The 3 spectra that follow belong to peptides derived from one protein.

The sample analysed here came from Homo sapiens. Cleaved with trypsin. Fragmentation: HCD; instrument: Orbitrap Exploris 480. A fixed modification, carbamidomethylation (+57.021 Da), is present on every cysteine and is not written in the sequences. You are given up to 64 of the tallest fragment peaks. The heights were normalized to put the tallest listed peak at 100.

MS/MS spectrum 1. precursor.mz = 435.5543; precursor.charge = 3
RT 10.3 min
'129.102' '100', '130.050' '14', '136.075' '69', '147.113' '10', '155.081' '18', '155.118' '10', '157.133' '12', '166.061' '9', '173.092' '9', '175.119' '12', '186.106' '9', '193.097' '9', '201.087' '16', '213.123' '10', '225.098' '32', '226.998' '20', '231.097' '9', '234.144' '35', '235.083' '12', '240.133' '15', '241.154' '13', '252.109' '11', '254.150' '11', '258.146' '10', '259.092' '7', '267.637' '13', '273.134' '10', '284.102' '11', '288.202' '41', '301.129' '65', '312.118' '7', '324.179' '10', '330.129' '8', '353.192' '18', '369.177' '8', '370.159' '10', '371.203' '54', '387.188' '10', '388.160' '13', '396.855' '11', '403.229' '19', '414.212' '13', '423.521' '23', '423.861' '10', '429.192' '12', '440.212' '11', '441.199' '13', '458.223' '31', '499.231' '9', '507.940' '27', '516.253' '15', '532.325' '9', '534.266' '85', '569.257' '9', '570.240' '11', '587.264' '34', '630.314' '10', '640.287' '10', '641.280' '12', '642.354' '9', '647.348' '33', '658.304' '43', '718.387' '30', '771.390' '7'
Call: KEEAEALYHSK [near certain]
Annotated peaks: 129.102 y1-H2O, 534.266 y4, 136.075 immonium Y, 301.129 int(YH), 371.203 y3, 658.304 b6, 234.144 y2, 587.264 b5, 647.348 y5, 225.098 int(HS), 458.223 b4, 718.387 y6, 353.192 y3-H2O, 201.087 int(EA), 516.253 y4-H2O, 240.133 b2-H2O, 414.212 int(LYH), 267.637 y4++, 388.160 int(YHS), 441.199 b4-NH3, 641.280 b6-NH3, 570.240 b5-NH3, 440.212 b4-H2O, 370.159 b3-NH3, 273.134 int(YH-CO), 387.188 b3, 147.113 y1, 324.179 y5++, 640.287 b6-H2O, 258.146 b2, 569.257 b5-H2O, 231.097 int(EE-CO), 173.092 int(EA-CO), 186.106 y3++, 369.177 b3-H2O, 330.129 int(EEA), 259.092 int(EE), 312.118 int(EEA-H2O), 771.390 b7

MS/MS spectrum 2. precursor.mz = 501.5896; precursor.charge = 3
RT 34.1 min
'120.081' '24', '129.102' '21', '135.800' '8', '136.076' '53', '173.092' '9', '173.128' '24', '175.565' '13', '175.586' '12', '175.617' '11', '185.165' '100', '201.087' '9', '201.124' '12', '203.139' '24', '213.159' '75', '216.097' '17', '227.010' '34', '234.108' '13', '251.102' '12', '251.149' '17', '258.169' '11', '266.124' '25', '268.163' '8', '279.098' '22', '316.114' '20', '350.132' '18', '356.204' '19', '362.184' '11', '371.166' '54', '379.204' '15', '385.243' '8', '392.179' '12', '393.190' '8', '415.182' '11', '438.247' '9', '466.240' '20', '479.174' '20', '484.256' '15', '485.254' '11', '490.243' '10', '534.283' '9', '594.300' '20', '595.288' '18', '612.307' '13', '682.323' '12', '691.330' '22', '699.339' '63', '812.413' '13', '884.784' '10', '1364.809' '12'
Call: VLYDAEISQIHQS [near certain]
Annotated peaks: 185.165 a2, 213.159 b2, 699.339 y6, 371.166 y3, 136.076 immonium Y, 266.124 int(HQ), 173.128 int(IS-CO), 279.098 int(YD), 691.330 b6, 316.114 int(DAE), 594.300 y5-H2O, 479.174 int(YDAE), 466.240 y4-H2O, 595.288 y5-NH3, 350.132 int(YDA), 251.149 int(IH), 216.097 y2-H2O, 484.256 y4, 812.413 y7, 234.108 y2, 612.307 y5, 201.124 int(IS), 682.323 y6-NH3, 251.102 int(YD-CO), 392.179 int(LYD), 173.092 int(AE-CO), 201.087 int(AE)

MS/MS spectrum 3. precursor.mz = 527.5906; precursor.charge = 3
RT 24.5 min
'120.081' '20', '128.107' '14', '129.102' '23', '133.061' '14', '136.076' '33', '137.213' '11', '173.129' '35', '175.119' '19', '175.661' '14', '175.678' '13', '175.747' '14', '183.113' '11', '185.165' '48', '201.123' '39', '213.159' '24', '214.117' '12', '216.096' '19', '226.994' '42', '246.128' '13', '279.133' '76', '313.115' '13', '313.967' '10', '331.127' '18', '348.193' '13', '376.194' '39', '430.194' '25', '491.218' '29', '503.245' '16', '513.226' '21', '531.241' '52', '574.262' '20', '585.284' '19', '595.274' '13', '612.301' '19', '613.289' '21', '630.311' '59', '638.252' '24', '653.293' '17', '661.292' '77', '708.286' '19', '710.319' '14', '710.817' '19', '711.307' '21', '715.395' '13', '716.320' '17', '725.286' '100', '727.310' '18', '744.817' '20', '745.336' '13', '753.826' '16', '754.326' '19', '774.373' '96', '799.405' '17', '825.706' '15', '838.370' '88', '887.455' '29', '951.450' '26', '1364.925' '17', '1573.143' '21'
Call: VTDTNVILSM[+15.9949]DNSR [near certain]
Annotated peaks: 725.286 y6, 774.373 y7-CH4SO, 838.370 y7, 661.292 y6-CH4SO, 630.311 b6, 531.241 b5, 376.194 y3, 201.123 b2, 173.129 a2, 887.455 y8-CH4SO, 491.218 y4, 951.450 y8, 430.194 int(DTNV), 638.252 y5, 513.226 b5-H2O, 613.289 b6-NH3, 175.119 y1, 612.301 b6-H2O, 331.127 int(DTN), 503.245 a5, 313.115 int(DTN-H2O), 183.113 b2-H2O

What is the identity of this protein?
Keratin, type II cytoskeletal 2 epidermal (KRT2, P35908).

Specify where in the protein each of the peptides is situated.
VLYDAEISQIHQS (315-327), VTDTNVILSMDNSR (328-341), KEEAEALYHSK (364-374).

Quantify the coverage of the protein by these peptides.
38 of 639 residues, which is 6%.